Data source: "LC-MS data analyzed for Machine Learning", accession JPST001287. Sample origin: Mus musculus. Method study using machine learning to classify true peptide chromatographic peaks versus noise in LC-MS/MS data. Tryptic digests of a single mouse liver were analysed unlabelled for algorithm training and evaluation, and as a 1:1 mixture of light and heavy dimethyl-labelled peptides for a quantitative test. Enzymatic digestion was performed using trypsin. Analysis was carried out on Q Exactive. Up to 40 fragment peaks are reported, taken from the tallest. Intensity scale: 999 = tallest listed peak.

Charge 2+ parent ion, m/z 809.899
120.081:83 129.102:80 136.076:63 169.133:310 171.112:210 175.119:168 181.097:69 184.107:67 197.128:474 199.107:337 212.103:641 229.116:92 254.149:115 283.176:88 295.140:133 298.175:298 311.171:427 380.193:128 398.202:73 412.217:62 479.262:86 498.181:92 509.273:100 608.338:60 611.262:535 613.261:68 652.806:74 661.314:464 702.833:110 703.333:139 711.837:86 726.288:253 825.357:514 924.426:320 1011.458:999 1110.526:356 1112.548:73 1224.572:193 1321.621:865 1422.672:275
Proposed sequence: VPTPNVSVVDLTC[+119.0041]R - 0.90
Chemical formula: C67H115N19O23S2 | Theoretical neutral mass: 1617.7855 Da | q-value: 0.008 | Residues the ladder does not order: V1-P2, T12-C13
Fragment annotation: 169.13 a2, 171.11 int PT-CO, 175.12 y1, 181.10 int PT-H2O, 184.11 int PN-CO, 197.13 b2, 199.11 int PT, 212.10 int PN, 229.12 int DL, 298.18 b3, 311.17 int PNV, 398.20 int PNVS, 412.22 int TPNV, 498.18 y3, 509.27 b5, 608.34 b6, 611.26 y4, 652.81 y11-NH3 2+, 661.31 y11 2+, 702.83 y12-H2O 2+, 703.33 y12-H2O 2+ 13C, 711.84 y12 2+, 726.29 y5, 825.36 y6, 924.43 y7, 1011.46 y8, 1110.53 y9, 1224.57 y10, 1321.62 y11, 1422.67 y12